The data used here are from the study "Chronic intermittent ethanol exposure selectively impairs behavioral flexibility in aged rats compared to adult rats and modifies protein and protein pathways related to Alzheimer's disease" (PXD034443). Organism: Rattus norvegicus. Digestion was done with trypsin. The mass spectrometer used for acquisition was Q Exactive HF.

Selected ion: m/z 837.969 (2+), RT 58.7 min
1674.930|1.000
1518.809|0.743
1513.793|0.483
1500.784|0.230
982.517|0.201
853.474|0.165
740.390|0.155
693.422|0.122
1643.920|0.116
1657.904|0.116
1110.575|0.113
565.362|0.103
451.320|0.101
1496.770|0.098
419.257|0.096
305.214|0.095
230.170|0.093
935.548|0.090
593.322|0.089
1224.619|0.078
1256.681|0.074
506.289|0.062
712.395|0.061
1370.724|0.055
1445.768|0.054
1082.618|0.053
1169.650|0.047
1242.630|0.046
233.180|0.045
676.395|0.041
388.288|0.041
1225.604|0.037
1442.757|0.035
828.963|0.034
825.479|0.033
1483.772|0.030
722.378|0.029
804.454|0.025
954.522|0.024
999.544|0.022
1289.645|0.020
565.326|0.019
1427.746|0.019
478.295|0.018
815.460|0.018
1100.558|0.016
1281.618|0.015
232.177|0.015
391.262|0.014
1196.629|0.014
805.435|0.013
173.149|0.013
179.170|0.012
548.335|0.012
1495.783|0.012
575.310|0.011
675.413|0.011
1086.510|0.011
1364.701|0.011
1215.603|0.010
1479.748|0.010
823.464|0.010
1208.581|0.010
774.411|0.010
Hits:
1. [TMTpro]-NSSFLEQNK[TMTpro] (99%)
Formula: C61[13C]14H121N15[15N]4O23; Theoretical neutral mass: 1673.9234 Da; Matched intensity: 55%; Protein match: Microtubule-associated protein (Map4, A0A8I5ZRQ1); Position in protein: 72-80; Neutral mass: 1673.923 Da; Order not shown by the fragments: none
Marked peaks:
| m/z | ion |
|---|---|
| 305.214 | tag ion |
| 391.262 | a1+ |
| 419.257 | b1+ |
| 451.320 | y1+ |
| 478.295 | a2+ |
| 506.289 | b2+ |
| 548.335 | y2-NH3+ |
| 565.326 | a3+ |
| 565.362 | y2+ |
| 575.310 | b3-H2O+ |
| 593.322 | b3+ |
| 675.413 | y3-H2O+ |
| 676.395 | y3-NH3+ |
| 693.422 | y3+ |
| 712.395 | a4+ |
| 722.378 | b4-H2O+ |
| 740.390 | b4+ |
| 804.454 | y4-H2O+ |
| 805.435 | y4-NH3+ |
| 825.479 | a5+ |
| 828.963 | precursor-H2O++ |
| 853.474 | b5+ |
| 935.548 | y5+ |
| 954.522 | a6+ |
| 982.517 | b6+ |
| 1082.618 | y6+ |
| 1110.575 | b7+ |
| 1169.650 | y7+ |
| 1196.629 | a8+ |
| 1224.619 | b8+ |
| 1256.681 | y8+ |
| 1674.930 | precursor+ |